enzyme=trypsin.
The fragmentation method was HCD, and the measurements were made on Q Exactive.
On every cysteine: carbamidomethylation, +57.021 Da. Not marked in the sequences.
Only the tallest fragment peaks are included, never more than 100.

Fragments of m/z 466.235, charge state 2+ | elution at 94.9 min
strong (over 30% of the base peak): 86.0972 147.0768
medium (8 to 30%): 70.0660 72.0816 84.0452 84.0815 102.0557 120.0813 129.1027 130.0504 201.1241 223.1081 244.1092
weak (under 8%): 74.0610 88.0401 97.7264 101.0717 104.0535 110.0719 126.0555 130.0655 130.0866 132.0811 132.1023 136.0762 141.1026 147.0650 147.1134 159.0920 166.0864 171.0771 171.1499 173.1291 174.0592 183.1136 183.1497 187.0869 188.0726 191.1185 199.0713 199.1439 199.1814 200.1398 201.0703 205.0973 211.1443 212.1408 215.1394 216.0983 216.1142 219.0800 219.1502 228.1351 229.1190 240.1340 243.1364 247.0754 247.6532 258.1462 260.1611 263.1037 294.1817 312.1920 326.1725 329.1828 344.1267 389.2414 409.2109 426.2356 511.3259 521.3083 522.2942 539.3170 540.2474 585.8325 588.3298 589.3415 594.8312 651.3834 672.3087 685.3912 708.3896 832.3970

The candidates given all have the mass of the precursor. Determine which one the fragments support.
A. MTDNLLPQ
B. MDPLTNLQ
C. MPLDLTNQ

B. Tally of matched b and y ions: 1 for A, 7 for B and 1 for C.

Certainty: 85%
Peak labels: 70.07 = immonium P; 74.06 = immonium T; 84.05 = immonium Q-NH3; 86.10 = immonium L/I; 88.04 = immonium D; 101.07 = immonium Q; 104.05 = immonium M; 130.05 = y1-NH3; 147.08 = y1; 219.08 = a2; 243.14 = y2-NH3; 247.08 = b2; 260.16 = y2; 294.18 = int PLT-H2O; 312.19 = int PLT; 326.17 = int DPL; 329.18 = int LTN; 344.13 = b3; 426.24 = int PLTN; 539.32 = int PLTNL; 540.25 = b5-H2O; 588.33 = y5; 672.31 = b6; 685.39 = y6